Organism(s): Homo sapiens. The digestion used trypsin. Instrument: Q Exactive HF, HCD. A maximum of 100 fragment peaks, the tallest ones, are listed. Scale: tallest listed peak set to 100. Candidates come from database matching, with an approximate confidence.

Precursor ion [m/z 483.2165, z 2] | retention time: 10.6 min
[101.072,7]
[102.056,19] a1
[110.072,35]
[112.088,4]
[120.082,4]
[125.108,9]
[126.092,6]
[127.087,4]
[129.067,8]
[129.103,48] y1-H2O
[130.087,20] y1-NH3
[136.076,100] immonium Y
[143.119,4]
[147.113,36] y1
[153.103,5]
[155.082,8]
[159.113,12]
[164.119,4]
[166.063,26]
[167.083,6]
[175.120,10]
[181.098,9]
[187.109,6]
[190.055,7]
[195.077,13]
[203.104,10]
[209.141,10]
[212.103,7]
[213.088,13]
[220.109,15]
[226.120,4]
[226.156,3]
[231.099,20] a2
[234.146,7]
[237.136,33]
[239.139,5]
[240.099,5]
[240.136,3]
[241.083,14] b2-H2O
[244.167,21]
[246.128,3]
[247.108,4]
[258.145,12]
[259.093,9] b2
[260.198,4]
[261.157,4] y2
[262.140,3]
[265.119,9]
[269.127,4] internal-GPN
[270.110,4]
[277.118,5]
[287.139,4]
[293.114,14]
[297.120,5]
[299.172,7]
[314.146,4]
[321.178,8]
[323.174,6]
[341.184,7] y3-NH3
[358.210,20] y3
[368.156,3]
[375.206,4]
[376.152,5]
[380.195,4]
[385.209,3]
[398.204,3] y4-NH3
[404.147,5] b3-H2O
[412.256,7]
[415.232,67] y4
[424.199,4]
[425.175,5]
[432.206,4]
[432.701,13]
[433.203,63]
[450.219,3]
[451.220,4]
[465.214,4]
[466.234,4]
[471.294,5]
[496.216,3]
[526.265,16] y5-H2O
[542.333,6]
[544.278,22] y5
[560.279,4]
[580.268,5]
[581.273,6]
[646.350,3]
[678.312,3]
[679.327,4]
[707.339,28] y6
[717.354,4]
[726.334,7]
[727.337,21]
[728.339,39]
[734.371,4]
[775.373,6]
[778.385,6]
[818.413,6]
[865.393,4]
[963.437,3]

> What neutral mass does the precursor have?
A neutral mass of 964.418 Da follows from (m/z − 1.00728) × 2.

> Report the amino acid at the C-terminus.
Lysine, K.

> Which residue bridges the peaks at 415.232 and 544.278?
Observed 129.046, residue mass 129.043, matched to glutamate (E).

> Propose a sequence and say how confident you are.
  EEYEGPNK (99%)

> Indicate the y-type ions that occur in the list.
y1, y2, y3, y4, y5 and y6.

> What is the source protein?
Splicing factor, proline- and glutamine-rich (SFPQ, P23246), residues 696 to 703.

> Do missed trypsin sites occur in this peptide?
None.

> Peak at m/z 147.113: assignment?
m/z 147.113 is y1: the last residue (K), charge 1+.